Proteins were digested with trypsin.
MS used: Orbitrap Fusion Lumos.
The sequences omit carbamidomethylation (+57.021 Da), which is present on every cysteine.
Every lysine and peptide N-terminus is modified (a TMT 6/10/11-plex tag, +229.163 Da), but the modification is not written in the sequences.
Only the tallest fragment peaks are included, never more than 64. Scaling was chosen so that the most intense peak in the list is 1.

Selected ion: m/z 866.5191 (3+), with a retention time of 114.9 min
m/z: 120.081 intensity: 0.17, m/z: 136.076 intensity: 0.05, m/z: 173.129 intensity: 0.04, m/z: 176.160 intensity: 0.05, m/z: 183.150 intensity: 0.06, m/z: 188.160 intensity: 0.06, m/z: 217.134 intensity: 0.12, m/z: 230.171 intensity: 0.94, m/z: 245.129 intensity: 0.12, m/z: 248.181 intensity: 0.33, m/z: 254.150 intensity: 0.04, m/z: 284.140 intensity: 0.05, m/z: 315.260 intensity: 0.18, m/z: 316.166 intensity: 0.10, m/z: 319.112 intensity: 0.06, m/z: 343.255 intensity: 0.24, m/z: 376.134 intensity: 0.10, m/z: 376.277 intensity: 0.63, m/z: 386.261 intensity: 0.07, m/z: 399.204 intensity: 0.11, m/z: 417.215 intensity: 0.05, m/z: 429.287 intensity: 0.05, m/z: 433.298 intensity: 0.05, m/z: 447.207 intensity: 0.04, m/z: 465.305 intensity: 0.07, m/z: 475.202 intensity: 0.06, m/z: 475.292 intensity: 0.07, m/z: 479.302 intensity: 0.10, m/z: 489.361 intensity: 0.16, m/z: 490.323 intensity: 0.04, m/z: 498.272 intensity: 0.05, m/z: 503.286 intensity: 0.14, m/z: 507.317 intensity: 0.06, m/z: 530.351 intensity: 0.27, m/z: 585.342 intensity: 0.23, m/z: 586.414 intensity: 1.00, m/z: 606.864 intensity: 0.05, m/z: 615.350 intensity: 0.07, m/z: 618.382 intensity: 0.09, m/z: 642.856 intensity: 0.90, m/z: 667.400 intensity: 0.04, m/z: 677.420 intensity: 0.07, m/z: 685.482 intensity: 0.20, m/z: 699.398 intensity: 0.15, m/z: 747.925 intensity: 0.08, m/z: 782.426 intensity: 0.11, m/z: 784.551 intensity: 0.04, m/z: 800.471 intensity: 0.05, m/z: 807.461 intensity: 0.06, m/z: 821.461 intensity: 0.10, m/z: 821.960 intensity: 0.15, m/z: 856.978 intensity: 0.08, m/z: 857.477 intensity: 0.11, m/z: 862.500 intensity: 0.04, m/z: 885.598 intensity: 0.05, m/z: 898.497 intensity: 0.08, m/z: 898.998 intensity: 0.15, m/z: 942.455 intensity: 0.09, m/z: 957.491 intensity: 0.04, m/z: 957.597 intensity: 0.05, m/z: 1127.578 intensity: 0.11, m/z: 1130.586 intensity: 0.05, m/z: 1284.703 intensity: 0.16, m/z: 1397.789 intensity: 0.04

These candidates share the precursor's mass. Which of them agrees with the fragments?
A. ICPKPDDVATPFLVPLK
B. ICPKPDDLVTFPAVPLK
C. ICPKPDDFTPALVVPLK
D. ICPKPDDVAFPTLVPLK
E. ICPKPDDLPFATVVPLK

Candidate E.

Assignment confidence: high, 99%
Interpreted peaks:
376.277	y1 +K
489.361	y2 +L
586.414	y3 +P
685.482	y4 +V
784.551	y5 +V
885.598	y6 +T
343.255	b1 +I
503.286	b2 +C
957.597	b4 +PK
479.302	b4++
585.342	b6++ +PD
1284.703	b7 +D
642.856	b7++
1397.789	b8 +L
699.398	b8++
747.925	b9++ +P
821.461	b10++ +F
856.978	b11++ +A
898.497	b12-H2O++
315.260	a1
475.292	a2
217.134	internal-PF-CO
245.129	internal-PF
316.166	internal-PFA
417.215	internal-PFAT
615.350	internal-CPK
667.400	internal-PKPD
782.426	internal-PKPDD
120.081	immonium F
230.171	tag ion
821.960	b10++ isotope
857.477	b11++ isotope
898.998	b12-H2O++ isotope